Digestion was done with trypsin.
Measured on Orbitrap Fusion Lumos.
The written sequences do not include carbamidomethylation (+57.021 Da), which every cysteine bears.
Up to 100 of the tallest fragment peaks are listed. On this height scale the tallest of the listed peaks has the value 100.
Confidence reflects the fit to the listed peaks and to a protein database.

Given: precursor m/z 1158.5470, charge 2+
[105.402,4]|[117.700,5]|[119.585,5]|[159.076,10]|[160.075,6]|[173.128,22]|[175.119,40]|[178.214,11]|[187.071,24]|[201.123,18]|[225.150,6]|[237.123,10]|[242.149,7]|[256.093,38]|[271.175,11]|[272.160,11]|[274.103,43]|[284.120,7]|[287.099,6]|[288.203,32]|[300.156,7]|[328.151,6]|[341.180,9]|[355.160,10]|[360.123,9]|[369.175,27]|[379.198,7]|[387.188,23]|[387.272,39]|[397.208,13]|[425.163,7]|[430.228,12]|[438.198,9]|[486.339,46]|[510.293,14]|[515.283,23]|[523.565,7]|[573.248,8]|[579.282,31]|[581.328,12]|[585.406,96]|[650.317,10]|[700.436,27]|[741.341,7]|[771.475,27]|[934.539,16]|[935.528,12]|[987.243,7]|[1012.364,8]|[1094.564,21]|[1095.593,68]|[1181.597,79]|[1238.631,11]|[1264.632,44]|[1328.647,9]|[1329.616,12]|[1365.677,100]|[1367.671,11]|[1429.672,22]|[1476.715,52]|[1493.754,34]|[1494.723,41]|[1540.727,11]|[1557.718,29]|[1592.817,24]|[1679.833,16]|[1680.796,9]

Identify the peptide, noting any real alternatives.
  GESLADSVQTM[+15.9949]SCYADVVVLR [secure]

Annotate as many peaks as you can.
159.076 a2; 173.128 int. SL-CO; 175.119 y1; 187.071 b2; 201.123 int. SL; 256.093 b3-H2O; 271.175 y2-NH3; 272.160 int. SLA; 274.103 b3; 288.203 y2; 300.156 int. LAD; 369.175 b4-H2O; 387.188 b4; 387.272 y3; 486.339 y4; 573.248 b6; 585.406 y5; 700.436 y6; 741.341 b8-H2O; 771.475 y7; 934.539 y8; 1094.564 y9; 1181.597 y10; 1264.632 y11-CH4SO; 1328.647 y11; 1365.677 y12-CH4SO; 1429.672 y12; 1540.727 y13-NH3; 1592.817 y14-CH4SO; 1679.833 y15-CH4SO

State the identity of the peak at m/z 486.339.
The ion observed at m/z 486.339 is y4. It represents the last 4 residues (VVLR), charge 1+.

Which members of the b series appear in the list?
b2, b3, b4 and b6.

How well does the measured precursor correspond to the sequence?
The theoretical m/z is 1158.5460, which gives an error of +0.9 ppm.